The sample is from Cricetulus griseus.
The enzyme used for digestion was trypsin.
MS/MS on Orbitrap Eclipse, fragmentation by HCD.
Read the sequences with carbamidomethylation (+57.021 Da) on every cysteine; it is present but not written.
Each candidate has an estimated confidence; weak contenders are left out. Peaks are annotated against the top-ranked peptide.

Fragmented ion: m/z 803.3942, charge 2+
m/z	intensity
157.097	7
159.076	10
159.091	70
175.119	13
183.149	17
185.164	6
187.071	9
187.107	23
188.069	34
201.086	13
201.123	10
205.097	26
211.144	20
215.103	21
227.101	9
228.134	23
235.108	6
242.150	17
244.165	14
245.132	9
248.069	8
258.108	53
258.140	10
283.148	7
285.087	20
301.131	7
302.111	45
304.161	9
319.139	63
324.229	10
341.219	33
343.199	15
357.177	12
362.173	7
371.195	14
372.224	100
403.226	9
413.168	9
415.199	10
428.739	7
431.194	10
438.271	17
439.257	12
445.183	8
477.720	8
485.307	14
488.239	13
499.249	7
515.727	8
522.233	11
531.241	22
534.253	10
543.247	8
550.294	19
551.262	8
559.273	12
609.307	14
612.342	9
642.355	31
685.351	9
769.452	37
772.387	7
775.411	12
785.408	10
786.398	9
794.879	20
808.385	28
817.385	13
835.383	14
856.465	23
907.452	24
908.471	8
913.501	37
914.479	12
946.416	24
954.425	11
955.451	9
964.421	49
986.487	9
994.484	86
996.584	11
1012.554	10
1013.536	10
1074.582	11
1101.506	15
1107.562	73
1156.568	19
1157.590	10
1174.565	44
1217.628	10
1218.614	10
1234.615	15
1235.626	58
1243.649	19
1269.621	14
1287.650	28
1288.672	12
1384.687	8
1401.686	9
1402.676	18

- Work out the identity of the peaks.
  m/z 205.097: y1
m/z 319.139: y2
m/z 642.355: y5
m/z 201.086: b2
m/z 559.273: b5
m/z 835.383: b7
m/z 964.421: b8
m/z 531.241: b9^2+
m/z 1174.565: b10
m/z 1287.650: b11
m/z 1401.686: b12
m/z 301.131: y2-H2O
m/z 302.111: y2-NH3
m/z 415.199: y3-NH3
m/z 1157.590: y9-H2O
m/z 413.168: b4-H2O
m/z 946.416: b8-H2O
m/z 522.233: b9-H2O^2+
m/z 1269.621: b11-H2O
m/z 794.879: precursor-NH3^2+
m/z 324.229: int. PLL
m/z 341.219: int. LLN
m/z 438.271: int. PLLN
m/z 534.253: int. EKEF
m/z 159.091: imm. W

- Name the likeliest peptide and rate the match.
  EATEKEFEPLLNW
ID confidence: 0.99

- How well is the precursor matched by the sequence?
  We calculate m/z 803.3934, so the error is +1.0 ppm.

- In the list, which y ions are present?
  y1, y2 and y5.

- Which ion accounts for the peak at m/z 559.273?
  m/z 559.273 is labelled b5, which refers to the first 5 residues (EATEK), charge 1+.